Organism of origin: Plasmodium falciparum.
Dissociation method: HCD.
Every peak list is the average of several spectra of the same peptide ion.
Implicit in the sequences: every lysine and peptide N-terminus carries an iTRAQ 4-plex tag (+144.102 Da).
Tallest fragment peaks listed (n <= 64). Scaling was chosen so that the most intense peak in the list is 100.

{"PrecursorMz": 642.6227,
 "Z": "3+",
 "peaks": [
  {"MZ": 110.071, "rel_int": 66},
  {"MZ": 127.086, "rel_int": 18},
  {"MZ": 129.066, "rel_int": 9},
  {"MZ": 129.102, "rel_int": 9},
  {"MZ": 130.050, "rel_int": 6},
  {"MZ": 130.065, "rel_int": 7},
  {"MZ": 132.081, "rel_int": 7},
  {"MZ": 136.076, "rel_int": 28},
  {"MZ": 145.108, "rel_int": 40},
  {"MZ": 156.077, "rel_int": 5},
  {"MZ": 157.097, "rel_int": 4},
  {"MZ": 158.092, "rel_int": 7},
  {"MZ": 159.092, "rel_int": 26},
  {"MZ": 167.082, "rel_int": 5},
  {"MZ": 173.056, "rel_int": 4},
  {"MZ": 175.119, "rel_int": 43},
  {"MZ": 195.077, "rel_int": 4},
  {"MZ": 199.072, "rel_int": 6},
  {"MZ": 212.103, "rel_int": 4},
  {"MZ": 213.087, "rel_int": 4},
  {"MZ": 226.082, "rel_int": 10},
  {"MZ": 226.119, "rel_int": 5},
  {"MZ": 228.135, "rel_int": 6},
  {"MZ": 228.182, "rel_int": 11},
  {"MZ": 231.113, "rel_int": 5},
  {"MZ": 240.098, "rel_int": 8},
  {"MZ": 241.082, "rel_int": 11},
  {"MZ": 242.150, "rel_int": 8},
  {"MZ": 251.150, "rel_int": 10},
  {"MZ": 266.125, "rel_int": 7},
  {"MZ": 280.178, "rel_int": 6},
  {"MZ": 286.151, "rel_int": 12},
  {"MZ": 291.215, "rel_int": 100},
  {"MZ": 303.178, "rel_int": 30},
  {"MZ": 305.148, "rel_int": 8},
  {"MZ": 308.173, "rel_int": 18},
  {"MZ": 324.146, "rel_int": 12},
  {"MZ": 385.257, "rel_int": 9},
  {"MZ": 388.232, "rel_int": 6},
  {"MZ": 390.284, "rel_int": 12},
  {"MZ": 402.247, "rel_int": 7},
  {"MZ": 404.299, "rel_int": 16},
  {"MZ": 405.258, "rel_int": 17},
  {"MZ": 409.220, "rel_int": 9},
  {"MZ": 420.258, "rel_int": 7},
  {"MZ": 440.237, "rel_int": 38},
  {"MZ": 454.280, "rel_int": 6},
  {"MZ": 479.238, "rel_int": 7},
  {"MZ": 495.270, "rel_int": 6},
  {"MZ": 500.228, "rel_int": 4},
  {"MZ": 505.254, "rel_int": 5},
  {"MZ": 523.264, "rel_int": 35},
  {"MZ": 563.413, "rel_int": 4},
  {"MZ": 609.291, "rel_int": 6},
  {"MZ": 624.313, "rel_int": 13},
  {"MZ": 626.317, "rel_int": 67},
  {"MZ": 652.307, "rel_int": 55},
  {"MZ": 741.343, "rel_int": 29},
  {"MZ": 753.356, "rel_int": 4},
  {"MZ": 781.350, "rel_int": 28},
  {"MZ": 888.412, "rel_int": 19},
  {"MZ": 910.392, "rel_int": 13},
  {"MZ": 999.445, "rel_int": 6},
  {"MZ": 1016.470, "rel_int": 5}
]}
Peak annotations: 175.119 y1 +R; 303.178 y2 +Q; 440.237 y3 +H; 626.317 y4 +W; 741.343 y5 +D; 888.412 y6 +F; 1016.470 y7 +Q; 308.173 b1 +Y; 409.220 b2 +T; 523.264 b3 +N; 652.307 b4 +E; 781.350 b5 +E; 910.392 b6 +E; 158.092 y1-NH3; 286.151 y2-NH3; 609.291 y4-NH3; 305.148 y4-NH3²⁺; 999.445 y7-NH3; 500.228 y7-NH3²⁺; 505.254 b3-H2O; 280.178 a1; 495.270 a3; 624.313 a4; 753.356 a5; 266.125 int. HQ; 324.146 int. WH; 110.071 immonium H; 136.076 immonium Y; 159.092 immonium W; 145.108 whole tag
Best hit: YTNEEEQFDWHQR (0.99)
Elemental formula: C82[13C]3H116N23[15N]O28
Monoisotopic mass: 1924.8462 Da
Bond coverage: 12 of 12
Order taken from the database: none